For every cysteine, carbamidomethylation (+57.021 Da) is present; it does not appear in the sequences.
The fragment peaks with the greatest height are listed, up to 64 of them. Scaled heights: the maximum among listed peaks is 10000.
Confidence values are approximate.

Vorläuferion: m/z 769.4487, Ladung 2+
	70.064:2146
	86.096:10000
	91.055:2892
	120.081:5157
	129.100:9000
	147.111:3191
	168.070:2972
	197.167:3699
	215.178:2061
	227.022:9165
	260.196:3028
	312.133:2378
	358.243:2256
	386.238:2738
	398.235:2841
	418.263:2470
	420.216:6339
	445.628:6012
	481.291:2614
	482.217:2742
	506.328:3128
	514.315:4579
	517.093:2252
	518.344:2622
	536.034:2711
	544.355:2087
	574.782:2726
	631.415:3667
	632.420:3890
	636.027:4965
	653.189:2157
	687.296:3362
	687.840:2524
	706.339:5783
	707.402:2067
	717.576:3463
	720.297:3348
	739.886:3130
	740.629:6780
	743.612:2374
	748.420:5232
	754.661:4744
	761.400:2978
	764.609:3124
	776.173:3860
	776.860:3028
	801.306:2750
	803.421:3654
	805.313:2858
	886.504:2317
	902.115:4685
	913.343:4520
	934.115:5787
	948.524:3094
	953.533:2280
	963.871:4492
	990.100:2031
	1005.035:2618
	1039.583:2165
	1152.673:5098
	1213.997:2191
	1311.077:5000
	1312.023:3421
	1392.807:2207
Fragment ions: y1 = 147.111, y2 = 260.196, y4 = 506.328, y9 = 1039.583, y10 = 1152.673, b4 = 386.238, y1-H2O = 129.100, a4 = 358.243, Imm-L/I = 86.096, Imm-F = 120.081
Leading candidate: KSGLIALSDFFVLK (0.90)
Formula: C74H120N16O19
Error: -5.7 ppm
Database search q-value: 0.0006
Protein: Ropporin-1-like protein (ROPN1L, F6ZXW0)
Protein's organism: Equus caballus

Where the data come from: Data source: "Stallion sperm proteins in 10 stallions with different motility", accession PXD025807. Taxon: Equus caballus. For digestion, trypsin was used. Fragmentation was done with CID.